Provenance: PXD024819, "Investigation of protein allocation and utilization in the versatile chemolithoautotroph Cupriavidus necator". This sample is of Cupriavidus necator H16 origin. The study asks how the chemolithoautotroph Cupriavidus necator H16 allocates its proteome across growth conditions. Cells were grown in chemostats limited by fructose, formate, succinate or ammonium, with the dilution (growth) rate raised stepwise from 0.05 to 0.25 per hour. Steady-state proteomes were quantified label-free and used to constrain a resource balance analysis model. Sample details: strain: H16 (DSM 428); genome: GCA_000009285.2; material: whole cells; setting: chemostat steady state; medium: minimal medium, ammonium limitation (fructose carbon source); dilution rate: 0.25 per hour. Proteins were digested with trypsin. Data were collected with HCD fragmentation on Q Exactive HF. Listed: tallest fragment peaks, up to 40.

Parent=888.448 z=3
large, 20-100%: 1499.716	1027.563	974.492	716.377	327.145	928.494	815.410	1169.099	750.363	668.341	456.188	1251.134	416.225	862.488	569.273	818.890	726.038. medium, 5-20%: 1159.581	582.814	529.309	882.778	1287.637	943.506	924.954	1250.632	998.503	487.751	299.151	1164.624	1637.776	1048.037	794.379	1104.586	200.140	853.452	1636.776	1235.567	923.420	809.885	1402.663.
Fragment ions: 716.377 y6, 943.506 y8 +QV, 1159.581 y10 +SE, 1287.637 y11 +Q, 1402.663 y12 +D, 1499.716 y13 +P, 750.363 y13 2+, 1636.776 y14 +H, 818.890 y14 2+, 998.503 y17 2+ +FIV, 1048.037 y18 2+ +V, 1104.586 y19 2+ +I, 1169.099 y20 2+ +E, 1250.632 y21 2+ +Y, 327.145 b2 +[+26.0157]-HY, 456.188 b3 +E, 569.273 b4 +I, 668.341 b5 +V, 815.410 b6 +F, 928.494 b7 +I, 1027.563 b8 +V, 1164.624 b9 +H, 582.814 b9 2+, 924.954 b15 2+, 974.492 b16 2+ +V, 809.885 y14-H2O 2+, 299.151 a2, 882.778 precursor-NH3 3+, 1251.134 y21 2+ isotope, 1637.776 y14 isotope
Proposed peptides:
#1 [+26.0157]-HYEIVFIVHPDQSEQVPAMIER [70%]
Measured neutral mass: 2662.322 Da